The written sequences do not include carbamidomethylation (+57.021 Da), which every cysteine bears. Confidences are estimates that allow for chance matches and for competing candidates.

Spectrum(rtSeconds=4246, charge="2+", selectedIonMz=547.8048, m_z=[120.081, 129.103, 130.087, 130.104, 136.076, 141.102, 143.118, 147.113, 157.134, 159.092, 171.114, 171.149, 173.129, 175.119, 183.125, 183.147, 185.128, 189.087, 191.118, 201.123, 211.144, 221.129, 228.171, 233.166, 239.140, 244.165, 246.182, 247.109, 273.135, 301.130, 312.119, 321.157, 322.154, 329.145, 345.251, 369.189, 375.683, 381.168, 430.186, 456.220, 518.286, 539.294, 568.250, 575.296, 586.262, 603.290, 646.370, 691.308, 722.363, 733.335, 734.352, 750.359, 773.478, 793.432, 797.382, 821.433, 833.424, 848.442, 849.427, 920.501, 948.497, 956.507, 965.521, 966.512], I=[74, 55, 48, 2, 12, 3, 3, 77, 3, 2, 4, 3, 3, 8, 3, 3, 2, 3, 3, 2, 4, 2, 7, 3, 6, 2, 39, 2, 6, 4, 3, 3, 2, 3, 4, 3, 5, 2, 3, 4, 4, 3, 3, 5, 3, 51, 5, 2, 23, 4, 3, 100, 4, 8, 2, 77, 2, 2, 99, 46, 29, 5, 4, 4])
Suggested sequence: (+26)-RGESFFVVK
Estimated probability: 65%
Neutral mass: 1093.595 Da
Fragment annotation: 147.113 is y1, 246.182 is y2, 345.251 is y3, 183.125 is b1, 369.189 is b3, 456.220 is b4, 603.290 is b5, 750.359 is b6, 375.683 is b6^2+, 849.427 is b7, 948.497 is b8, 129.103 is y1-18, 130.087 is y1-17, 228.171 is y2-18, 586.262 is b5-17, 733.335 is b6-17, 575.296 is a5, 722.363 is a6, 821.433 is a7, 920.501 is a8, 539.294 is precursor-17^2+, 120.081 is imm(F), 130.104 is y1-18 iso1

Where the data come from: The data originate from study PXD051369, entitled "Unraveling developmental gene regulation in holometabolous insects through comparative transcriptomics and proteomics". The sample was sourced from Bombyx mori. Experimental condition: material: whole animal; time: pupa, day 3 post-pupation; stage: pupa. Enzyme used for proteolysis: trypsin. Spectra were acquired by HCD fragmentation; the instrument was Orbitrap Exploris 480.